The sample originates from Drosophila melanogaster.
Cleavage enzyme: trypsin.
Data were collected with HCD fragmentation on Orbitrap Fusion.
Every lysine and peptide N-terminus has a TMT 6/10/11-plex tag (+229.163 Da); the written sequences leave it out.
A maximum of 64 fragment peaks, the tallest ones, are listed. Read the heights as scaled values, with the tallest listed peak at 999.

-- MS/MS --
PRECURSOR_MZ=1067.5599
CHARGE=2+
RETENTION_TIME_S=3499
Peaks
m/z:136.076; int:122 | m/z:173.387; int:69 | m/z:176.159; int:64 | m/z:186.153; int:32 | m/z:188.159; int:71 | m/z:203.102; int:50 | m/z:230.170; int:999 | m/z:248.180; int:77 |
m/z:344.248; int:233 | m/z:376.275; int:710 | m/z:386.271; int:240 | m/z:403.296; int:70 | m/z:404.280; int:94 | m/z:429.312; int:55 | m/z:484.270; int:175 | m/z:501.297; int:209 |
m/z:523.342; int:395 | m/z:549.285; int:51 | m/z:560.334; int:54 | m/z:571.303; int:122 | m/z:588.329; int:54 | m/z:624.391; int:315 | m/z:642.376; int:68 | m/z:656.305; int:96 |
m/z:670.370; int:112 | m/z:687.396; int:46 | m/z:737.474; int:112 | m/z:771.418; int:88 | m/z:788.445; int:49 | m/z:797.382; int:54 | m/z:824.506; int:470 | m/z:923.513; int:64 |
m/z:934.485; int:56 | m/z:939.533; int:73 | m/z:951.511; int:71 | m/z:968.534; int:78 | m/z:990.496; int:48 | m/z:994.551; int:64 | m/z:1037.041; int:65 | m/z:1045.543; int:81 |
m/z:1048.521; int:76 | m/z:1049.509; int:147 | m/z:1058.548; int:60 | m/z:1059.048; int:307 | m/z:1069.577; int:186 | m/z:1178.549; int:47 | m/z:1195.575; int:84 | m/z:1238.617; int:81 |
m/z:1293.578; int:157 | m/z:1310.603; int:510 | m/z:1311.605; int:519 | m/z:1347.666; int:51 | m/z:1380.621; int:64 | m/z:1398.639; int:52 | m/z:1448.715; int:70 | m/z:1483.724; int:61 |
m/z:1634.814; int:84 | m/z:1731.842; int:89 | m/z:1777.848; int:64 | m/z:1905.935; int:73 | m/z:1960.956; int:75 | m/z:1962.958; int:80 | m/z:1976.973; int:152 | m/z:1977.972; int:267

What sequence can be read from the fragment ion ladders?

A neutral mass of 2133.105 Da follows from the precursor at m/z 1067.5599 with charge 2+.

The y series is read from the C-terminus and starts from water plus a proton (19.018):
y1 376.275: +357.257 = K(+229.16)
y2 523.342: +147.067 = F
y3 624.391: +101.049 = T
y4 737.474: +113.083 = L/I
y5 824.506: +87.032 = S
y6 939.533: +115.027 = D
Interval from the last y ion to the full peptide (MH+): 1194.58 = a stretch that the mass alone does not identify

Reading from the N-terminal end, the b series starts at a proton (1.007):
b1 386.271: +385.264 = R with the terminal +229.16
b2 501.297: +115.026 = D
b3 588.329: +87.032 = S
b4 687.396: +99.067 = V
b5 788.445: +101.049 = T
b6 951.511: +163.066 = Y
b8 1195.575: +244.064 = possibly D + E
b9 1310.603: +115.028 = D

Sequence with mass gaps: RDSVTY{244.064}DSLTFK. Read L as L or I.

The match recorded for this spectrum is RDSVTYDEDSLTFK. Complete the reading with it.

DE weighs 244.070, for the gap of 244.064.
The whole peptide comes to 2133.100 Da, against 2133.105 measured.

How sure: very strong, 99%
Matched peaks:
376.275: y1
523.342: y2
624.391: y3
737.474: y4
824.506: y5
939.533: y6
386.271: b1
501.297: b2
588.329: b3
687.396: b4
788.445: b5
951.511: b6
1195.575: b8
1310.603: b9
484.270: b2-NH3
571.303: b3-NH3
670.370: b4-NH3
771.418: b5-NH3
934.485: b6-NH3
1048.521: b7-H2O
1049.509: b7-NH3
1178.549: b8-NH3
1293.578: b9-NH3
1380.621: b10-NH3
797.382: b12-H2O++
560.334: a3
923.513: a6
1058.548: parent-H2O++
1059.048: parent-NH3++
136.076: immonium Y
230.170: intact tag
1311.605: b9 13C